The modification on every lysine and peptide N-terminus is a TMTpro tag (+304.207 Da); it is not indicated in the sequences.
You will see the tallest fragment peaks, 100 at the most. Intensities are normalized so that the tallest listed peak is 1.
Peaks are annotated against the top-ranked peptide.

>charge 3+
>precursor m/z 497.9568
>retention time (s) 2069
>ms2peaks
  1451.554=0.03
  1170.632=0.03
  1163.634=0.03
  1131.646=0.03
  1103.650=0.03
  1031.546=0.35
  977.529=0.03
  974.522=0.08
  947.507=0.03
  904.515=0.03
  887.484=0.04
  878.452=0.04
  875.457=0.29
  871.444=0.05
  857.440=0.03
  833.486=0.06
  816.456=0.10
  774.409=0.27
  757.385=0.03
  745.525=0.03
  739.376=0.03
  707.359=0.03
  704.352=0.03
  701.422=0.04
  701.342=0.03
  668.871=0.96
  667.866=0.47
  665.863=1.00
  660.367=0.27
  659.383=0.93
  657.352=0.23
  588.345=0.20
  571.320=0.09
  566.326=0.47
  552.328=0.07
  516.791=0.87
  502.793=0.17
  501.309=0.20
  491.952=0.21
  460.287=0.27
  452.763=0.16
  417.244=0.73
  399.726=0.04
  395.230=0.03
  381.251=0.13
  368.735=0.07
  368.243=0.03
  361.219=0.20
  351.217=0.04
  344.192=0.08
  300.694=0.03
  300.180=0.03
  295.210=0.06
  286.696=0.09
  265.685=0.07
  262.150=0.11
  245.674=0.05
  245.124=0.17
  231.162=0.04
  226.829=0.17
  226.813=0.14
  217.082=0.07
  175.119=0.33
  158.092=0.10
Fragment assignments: y1 +R (175.119); y2 +S (262.150); y3 +V (361.219); y4 +V (460.287); y5 +Q (588.345); y6 +A (659.383); y7 +D (774.409); y8 +T (875.457); y9 +V (974.522); y10 +G (1031.546); b1^2 +R (231.162); b5 (833.486); b5^2 (417.244); b6 +A (904.515); b6^2 (452.763); b7^2 +Q (516.791); b8 +V (1131.646); b8^2 (566.326); y1-17 (158.092); y2-17 (245.124); y3-17 (344.192); y5-17 (571.320); y7-17 (757.385); y8-18 (857.440); b2-17 (501.309); b3-17^2 (300.694); b4-17 (701.422); b4-17^2 (351.217); b5-17 (816.456); b6-17 (887.484); a8 (1103.650); prec-18^3 (491.952); TD internal (217.082)
Ranking:
1. RGVTDAQVVSR, 99%
Molecular formula: C56[13C]7H111N19[15N]2O20; Precursor error: -0.3 ppm; Intensity explained: 60%; Order not shown by the fragments: none

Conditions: Proteolytic enzyme: trypsin. The instrument was Orbitrap Fusion Lumos.